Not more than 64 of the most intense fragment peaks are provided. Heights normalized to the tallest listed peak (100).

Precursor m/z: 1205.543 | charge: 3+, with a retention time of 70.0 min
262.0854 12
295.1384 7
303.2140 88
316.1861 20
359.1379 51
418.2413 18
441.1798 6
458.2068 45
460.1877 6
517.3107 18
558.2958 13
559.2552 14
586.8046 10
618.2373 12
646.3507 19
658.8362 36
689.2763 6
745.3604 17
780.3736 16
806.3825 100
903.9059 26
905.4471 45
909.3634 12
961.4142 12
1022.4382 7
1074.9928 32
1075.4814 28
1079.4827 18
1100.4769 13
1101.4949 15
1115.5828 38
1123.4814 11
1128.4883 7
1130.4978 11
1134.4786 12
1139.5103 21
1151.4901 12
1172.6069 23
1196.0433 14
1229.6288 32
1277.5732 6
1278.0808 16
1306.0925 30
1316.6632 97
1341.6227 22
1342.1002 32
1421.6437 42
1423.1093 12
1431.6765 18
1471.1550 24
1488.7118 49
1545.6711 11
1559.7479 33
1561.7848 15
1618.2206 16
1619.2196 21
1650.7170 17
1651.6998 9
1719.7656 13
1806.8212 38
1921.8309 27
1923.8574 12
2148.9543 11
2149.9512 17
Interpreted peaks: 806.3825 -> y6, 1316.6632 -> y12, 303.2140 -> y2, 359.1379 -> int. PNM(+15.99), 1488.7118 -> y14, 458.2068 -> int. PNM(+15.99)V, 905.4471 -> y7, 1421.6437 -> y27++, 1115.5828 -> y9, 1806.8212 -> y17, 658.8362 -> y12++, 1559.7479 -> y15, 1074.9928 -> y21++, 1229.6288 -> y11, 1306.0925 -> y25++, 1921.8309 -> y18, 903.9059 -> y17++, 1471.1550 -> y28++, 1172.6069 -> y10, 1341.6227 -> y26++, 1139.5103 -> y22++, 316.1861 -> b3, 646.3507 -> y5, 418.2413 -> y3, 1431.6765 -> y13, 517.3107 -> y4, 2149.9512 -> y21 13C, 780.3736 -> y15++, 1278.0808 -> y24++ 13C, 1196.0433 -> y23++, 1719.7656 -> y16, 558.2958 -> y9++, 1100.4769 -> y31+++, 618.2373 -> int. PNM(+15.99)VC(+57.02), 262.0854 -> int. NM(+15.99), 961.4142 -> y18++, 1130.4978 -> y22-H2O++, 2148.9543 -> y21, 586.8046 -> y10++, 1277.5732 -> y24++, 460.1877 -> int. TPNM(+15.99), 689.2763 -> int. PNM(+15.99)VC(+57.02)A
Call: TLTPNM(+15.99)VC(+57.02)AGYLEGGIDSC(+57.02)AGDSGGPLVC(+57.02)EVDRK (firm, 99%)
Chemical formula: C148H240N42O55S4; Calculated monoisotopic mass: 3613.6157 Da; Bonds covered: 25 of 33; From protein: Peptidase S1 domain-containing protein (DPMN_026703, A0A9D4RDS5); Organism: Dreissena polymorpha; Neutral mass: 3613.607 Da; Order taken from the database: T1-T3, P4-M6, G14-I16, P26-L27, R33-K34

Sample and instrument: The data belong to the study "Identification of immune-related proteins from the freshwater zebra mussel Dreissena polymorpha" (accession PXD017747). Sample from Dreissena polymorpha. Digest: trypsin. Run on Q Exactive HF.